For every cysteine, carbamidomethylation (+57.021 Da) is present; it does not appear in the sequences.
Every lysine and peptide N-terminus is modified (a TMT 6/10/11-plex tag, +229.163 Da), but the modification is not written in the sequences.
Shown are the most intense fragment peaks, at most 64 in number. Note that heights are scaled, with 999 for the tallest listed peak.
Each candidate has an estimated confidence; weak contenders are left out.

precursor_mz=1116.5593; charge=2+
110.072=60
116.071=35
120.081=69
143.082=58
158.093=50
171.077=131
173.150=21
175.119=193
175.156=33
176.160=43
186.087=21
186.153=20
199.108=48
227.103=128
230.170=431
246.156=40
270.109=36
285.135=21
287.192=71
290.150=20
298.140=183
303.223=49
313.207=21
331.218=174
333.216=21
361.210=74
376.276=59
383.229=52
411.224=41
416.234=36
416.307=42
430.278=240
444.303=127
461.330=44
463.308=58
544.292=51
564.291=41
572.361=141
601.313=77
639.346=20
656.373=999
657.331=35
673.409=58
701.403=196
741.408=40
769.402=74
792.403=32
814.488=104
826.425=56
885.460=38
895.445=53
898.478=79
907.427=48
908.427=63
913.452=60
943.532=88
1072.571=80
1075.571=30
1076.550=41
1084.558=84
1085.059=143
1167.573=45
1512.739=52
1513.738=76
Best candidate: TLQELEEM[Oxidation]QNDPEAIAR - 0.99
PTMs: oxidation on M8 | Formula: C90[13C]4H155N24[15N]O35S | Calculated mass: 2231.0943 Da | Error: +4.4 ppm | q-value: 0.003 | Stretches of unproven order: M8-D11, P12-E13, A14-I15
Peak identities:
158.093,y1-NH3
175.119,y1
199.108,int. PE-CO
227.103,int. PE
230.170,whole tag
246.156,y2
298.140,int. PEA
303.223,a1
331.218,b1
411.224,int. PEAI
416.307,a2
430.278,y4
444.303,b2
572.361,b3
639.346,y6-NH3
656.373,y6
673.409,a4
701.403,b4
814.488,b5
943.532,b6
1072.571,b7
1084.558,precursor-CH4SO^2
1085.059,precursor-CH4SO^2 13C
1512.739,b11-CH4SO
1513.738,b11-CH4SO 13C

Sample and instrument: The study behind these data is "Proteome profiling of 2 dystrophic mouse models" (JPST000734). The sample analysed here came from Mus musculus. Sample details: strain: C57BL/6 background; material: tibialis anterior muscle; health: mixed: healthy and Duchenne muscular dystrophy models; multiplexed genotypes: wild type, mdx, mdx52 (3 mice each); fraction: IEF fraction 10. Proteolysis was carried out with trypsin. Acquisition: HCD on Q Exactive.